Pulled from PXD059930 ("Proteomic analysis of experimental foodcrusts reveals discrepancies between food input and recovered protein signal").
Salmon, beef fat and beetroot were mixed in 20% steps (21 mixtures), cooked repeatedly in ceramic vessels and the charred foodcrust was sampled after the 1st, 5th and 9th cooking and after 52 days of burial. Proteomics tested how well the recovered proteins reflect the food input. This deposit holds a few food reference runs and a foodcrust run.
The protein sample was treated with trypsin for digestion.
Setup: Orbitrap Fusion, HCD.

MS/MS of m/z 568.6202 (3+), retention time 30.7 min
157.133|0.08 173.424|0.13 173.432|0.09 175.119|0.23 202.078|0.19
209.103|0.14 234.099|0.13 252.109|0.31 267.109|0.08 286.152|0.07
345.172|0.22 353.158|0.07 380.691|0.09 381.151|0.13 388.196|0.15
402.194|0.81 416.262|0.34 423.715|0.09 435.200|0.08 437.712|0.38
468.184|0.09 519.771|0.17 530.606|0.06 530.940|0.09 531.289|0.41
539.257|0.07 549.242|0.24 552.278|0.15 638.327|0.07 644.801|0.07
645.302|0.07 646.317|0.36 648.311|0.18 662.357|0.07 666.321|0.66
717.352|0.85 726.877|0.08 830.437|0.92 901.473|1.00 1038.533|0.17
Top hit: GGHESVVHALADDIQR [very strong, 99%]
Modifications: none | Chemical formula: C71H114N24O25 | Backbone bonds with an ion: 12 of 15 | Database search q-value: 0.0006 | Taxon: Salmo salar | Measured neutral mass: 1702.839 Da | Residues whose order the peaks leave open: I14-Q15
Fragment annotation: 175.119 -> y(1) | 416.262 -> y(3) | 531.289 -> y(4) | 646.317 -> y(5) | 717.352 -> y(6) | 830.437 -> y(7) | 901.473 -> y(8) | 1038.533 -> y(9) | 519.771 -> y(9) 2+ | 662.357 -> y(12) 2+ | 726.877 -> y(13) 2+ | 530.606 -> y(14) 3+ | 252.109 -> b(3) | 381.151 -> b(4) | 468.184 -> b(5) | 666.321 -> b(7) | 402.194 -> b(8) 2+ | 437.712 -> b(9) 2+ | 644.801 -> b(13) 2+ | 286.152 -> y(2)-NH3 | 234.099 -> b(3)-H2O | 549.242 -> b(6)-H2O | 648.311 -> b(7)-H2O | 353.158 -> a(4) | 638.327 -> a(7) | 209.103 -> internal HA | 267.109 -> internal HE | 530.940 -> y(14) 3+ isotope | 645.302 -> b(13) 2+ isotope